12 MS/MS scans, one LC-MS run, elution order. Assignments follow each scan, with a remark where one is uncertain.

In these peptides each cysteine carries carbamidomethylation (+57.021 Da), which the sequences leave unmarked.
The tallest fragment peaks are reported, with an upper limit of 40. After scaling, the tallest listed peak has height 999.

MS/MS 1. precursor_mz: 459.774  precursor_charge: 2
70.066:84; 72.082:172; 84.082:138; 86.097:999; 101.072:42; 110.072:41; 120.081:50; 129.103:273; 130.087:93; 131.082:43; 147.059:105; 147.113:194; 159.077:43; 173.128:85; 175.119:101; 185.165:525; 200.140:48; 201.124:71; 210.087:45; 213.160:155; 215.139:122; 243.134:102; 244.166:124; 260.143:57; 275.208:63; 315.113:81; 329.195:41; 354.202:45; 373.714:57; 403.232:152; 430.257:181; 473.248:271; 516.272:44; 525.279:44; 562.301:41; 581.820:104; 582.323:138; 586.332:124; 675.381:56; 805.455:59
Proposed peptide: IEYRIPK
Estimated probability: 0.98
PTMs: none | Formula: C43H71N11O11
Ions assigned: immonium P 70.066, immonium K-NH3 84.082, immonium L/I 86.097, y1-H2O 129.103, y1-NH3 130.087, y1 147.113, a2 215.139, b2 243.134, y2 244.166, y6++ 403.232, b4 562.301, b5 675.381, y6 805.455

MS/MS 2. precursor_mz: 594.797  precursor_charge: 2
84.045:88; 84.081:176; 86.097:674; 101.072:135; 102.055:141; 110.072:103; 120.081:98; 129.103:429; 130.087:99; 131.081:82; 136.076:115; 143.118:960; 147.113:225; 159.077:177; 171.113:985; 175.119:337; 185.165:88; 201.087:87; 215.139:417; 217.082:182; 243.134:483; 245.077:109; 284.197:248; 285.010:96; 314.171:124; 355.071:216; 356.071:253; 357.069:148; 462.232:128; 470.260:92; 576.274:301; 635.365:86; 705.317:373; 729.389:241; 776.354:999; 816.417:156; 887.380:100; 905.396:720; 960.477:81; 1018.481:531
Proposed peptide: AVLEAENSAER
Estimated probability: 0.99
PTMs: none | Formula: C48H81N15O20
Ions assigned: immonium E-H2O 84.045, immonium L/I 86.097, immonium E 102.055, internal SA-CO 131.081, a2 143.118, internal SA 159.077, b2 171.113, y1 175.119, internal EA 201.087, internal LE-CO 215.139, internal LE 243.134, b3 284.197, internal LEA 314.171, y4 462.232, y5 576.274, y6 705.317, y7 776.354, y8-H2O 887.380, y8 905.396, y9 1018.481

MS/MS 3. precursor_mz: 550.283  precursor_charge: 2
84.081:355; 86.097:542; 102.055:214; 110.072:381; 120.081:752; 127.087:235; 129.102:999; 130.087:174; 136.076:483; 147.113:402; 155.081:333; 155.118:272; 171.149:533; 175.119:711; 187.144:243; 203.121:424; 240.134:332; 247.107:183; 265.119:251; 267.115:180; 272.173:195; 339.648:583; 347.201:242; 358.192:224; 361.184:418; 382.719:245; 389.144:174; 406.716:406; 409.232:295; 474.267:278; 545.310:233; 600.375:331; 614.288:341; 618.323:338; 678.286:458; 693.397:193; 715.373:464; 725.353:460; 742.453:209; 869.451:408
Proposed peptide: VMGPPPTSGTR
Estimated probability: 0.99
PTMs: none | Formula: C46H78N14O15S
Ions assigned: y1 175.119, a2 203.121, y7++ 358.192, y8++ 406.716, y6 618.323, y7 715.373, y9 869.451

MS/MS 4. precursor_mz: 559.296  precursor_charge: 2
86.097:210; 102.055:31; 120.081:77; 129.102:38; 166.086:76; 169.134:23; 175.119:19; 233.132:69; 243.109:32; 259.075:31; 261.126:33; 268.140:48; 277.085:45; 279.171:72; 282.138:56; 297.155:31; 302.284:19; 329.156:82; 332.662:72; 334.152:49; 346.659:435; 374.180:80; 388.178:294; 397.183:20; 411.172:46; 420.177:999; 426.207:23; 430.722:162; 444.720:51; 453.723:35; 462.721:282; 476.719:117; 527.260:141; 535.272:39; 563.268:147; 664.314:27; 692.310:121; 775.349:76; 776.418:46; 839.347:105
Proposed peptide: ANGVTALEGTGK
Estimated probability: 0.60
Ions assigned: immonium L/I 86.097, immonium E 102.055, y1-H2O 129.102, b3 243.109, y8 776.418
Looks chimeric with: GDRPHEM[+15.9949]IF (2+, m/z 559.26): y1 166.086, y2 279.171, b3 329.156, b4 426.207, b5 563.268, b6 692.310, b7 839.347

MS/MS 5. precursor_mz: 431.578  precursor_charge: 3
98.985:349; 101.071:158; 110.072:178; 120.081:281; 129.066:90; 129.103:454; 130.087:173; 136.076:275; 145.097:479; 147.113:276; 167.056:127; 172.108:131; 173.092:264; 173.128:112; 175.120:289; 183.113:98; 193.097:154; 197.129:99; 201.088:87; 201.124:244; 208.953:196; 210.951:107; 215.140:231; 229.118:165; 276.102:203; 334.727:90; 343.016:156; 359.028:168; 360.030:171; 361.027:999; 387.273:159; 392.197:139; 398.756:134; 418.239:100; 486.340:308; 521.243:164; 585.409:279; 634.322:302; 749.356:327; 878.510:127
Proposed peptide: TAEIAQQYLKK
Estimated probability: 0.80
Not ruled out: TLDKGLKEFNK 0.05
More than one peptide fits the precursor and some of the fragments.
Ions assigned (best match): immonium Q 101.071, y1-H2O 129.103, y1-NH3 130.087, immonium Y 136.076, a2 145.097, y1 147.113, b2 173.092, y7 878.510
Looks chimeric with: AGM[+15.9949]VVVIR (2+, m/z 430.76): b2 129.066, y1 175.120, b3 276.102, y3 387.273, y4 486.340, y5 585.409

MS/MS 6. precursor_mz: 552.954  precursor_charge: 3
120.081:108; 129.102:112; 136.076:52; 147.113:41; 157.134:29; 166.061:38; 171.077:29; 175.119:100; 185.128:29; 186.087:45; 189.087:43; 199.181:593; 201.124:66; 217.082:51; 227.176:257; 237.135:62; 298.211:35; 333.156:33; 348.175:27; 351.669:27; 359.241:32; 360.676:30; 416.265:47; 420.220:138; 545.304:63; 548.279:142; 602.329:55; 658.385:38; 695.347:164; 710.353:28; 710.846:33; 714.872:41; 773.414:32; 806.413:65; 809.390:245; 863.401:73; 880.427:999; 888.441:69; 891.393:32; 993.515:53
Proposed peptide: EVHRDTLGFNEALR
Estimated probability: 0.90
PTMs: none | Formula: C71H113N23O23
Ions assigned: immonium F 120.081, y1 175.119, a2 201.124, y3 359.241, b6-H2O++ 360.676, y5 602.329, y12++ 714.872, y7 806.413
Looks chimeric with: LIANFQGTSR (2+, m/z 553.80): b2 227.176, b3 298.211, y4 420.220, y5 548.279, y6 695.347, y7 809.390, y8 880.427, y9 993.515

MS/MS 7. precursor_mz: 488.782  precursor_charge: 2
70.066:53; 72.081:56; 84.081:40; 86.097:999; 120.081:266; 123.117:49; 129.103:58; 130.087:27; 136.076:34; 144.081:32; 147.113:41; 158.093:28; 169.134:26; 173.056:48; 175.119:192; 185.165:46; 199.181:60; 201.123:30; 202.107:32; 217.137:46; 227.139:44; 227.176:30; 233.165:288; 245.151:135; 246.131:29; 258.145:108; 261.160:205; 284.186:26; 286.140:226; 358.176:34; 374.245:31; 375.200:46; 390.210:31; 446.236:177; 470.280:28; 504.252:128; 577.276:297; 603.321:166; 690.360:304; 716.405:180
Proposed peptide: FLIVNGASR
Estimated probability: 0.99
PTMs: none | Formula: C44H73N13O12
Ions assigned: immonium V 72.081, immonium L/I 86.097, immonium F 120.081, y1-NH3 158.093, y1 175.119, internal LI-CO 199.181, internal LI 227.176, a2 233.165, b2 261.160, b3 374.245, y4 390.210, y5 504.252, y6 603.321, y7 716.405

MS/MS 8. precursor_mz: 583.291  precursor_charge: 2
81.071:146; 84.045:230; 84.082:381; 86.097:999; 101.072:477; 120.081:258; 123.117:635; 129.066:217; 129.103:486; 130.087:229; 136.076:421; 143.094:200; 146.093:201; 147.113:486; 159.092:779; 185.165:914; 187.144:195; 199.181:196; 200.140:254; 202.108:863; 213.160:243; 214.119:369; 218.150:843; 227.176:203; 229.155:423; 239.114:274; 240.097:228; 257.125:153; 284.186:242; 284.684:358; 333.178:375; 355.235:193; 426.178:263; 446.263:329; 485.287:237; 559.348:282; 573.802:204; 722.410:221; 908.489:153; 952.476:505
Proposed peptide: QSVIDEFEAK
Estimated probability: 0.60
Not ruled out: WRM[+15.9949]TELDAK 0.10
More than one peptide fits the precursor and some of the fragments.
Ions assigned (best match): immonium E-H2O 84.045, immonium K-NH3 84.082, immonium L/I 86.097, a1 101.072, immonium F 120.081, y1-H2O 129.103, y1-NH3 130.087, y1 147.113, y2-H2O 200.140, y2 218.150

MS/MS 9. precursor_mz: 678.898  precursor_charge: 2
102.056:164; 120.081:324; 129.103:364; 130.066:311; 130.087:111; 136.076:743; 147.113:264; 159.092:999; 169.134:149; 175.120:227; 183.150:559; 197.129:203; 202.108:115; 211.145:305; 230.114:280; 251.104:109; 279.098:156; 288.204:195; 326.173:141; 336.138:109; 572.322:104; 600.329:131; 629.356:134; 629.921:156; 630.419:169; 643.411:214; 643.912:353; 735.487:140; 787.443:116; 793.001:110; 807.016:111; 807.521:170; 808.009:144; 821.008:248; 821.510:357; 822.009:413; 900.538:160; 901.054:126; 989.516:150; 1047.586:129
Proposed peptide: VPLFINQGEVLK
Estimated probability: 0.90
PTMs: none | Formula: C64H105N15O17
Ions assigned: immonium E 102.056, immonium F 120.081, y1-H2O 129.103, y1-NH3 130.087, y1 147.113, a2 169.134, b2 197.129, y10-NH3++ 572.322, y9 1047.586

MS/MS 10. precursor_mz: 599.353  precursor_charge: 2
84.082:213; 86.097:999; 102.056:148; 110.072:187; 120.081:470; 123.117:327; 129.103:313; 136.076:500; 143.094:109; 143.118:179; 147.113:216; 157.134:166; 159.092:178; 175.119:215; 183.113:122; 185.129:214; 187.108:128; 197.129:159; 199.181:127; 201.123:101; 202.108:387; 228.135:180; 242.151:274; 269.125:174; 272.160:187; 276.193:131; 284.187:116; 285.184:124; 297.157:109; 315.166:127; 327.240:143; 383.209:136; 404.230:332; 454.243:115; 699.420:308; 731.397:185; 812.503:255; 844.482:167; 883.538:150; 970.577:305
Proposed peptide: AGVSALVPVWAK
Estimated probability: 0.99
PTMs: none | Formula: C57H92N14O14
Ions assigned: immonium K-NH3 84.082, immonium L/I 86.097, y1-H2O 129.103, y1 147.113, immonium W 159.092, y2-NH3 201.123, b3 228.135, internal SAL 272.160, b4-H2O 297.157, b4 315.166, internal PVW 383.209, y3 404.230, internal PVWA 454.243, y6 699.420, y7 812.503, y8 883.538, y9 970.577

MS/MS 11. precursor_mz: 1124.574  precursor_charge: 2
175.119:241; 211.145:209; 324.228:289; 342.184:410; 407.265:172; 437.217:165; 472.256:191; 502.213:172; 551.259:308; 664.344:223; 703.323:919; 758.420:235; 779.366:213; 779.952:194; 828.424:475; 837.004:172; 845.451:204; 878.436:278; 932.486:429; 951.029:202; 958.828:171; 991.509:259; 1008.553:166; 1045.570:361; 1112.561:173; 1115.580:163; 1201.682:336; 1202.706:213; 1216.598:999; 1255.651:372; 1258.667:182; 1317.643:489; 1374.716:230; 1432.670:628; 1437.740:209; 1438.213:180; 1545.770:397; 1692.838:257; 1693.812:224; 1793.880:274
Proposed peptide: MPILTFIDTPGAYPGIGAEER
Estimated probability: 0.90
PTMs: none | Formula: C102H158N24O31S
Ions assigned: y1 175.119, internal PIL 324.228, b3 342.184, y8 828.424, precursor-H2O++ 1115.580, y12 1216.598, y13 1317.643, y14 1432.670, y15 1545.770, y16 1692.838, y17 1793.880

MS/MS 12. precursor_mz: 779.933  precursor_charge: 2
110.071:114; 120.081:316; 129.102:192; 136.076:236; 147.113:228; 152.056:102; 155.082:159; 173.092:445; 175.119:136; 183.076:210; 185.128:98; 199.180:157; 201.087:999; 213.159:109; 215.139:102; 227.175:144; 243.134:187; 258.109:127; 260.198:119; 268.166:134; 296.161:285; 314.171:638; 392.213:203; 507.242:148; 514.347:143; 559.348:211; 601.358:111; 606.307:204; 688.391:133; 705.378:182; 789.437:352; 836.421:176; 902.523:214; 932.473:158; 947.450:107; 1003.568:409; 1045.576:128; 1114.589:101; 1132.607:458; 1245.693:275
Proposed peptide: EALLETLTEGLEIK
Estimated probability: 0.99
PTMs: none | Formula: C69H119N15O25
Ions assigned: y1-H2O 129.102, y1 147.113, a2 173.092, b2-H2O 183.076, internal AL 185.128, internal LL-CO 199.180, b2 201.087, internal TL 215.139, internal LL 227.175, internal LE 243.134, y2 260.198, b3-H2O 296.161, b3 314.171, y5 559.348, y6 688.391, y7 789.437, y8 902.523, y9 1003.568, y10 1132.607, y11 1245.693
Looks chimeric with: EALMTTVHAM[+15.9949]TATQMVVDGTSK (3+, m/z 780.04): y4 392.213, y5 507.242, y6 606.307, y7 705.378, y8 836.421

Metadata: Protease for the digest: trypsin. Spectra were acquired by HCD fragmentation; the instrument was Q Exactive HF-X.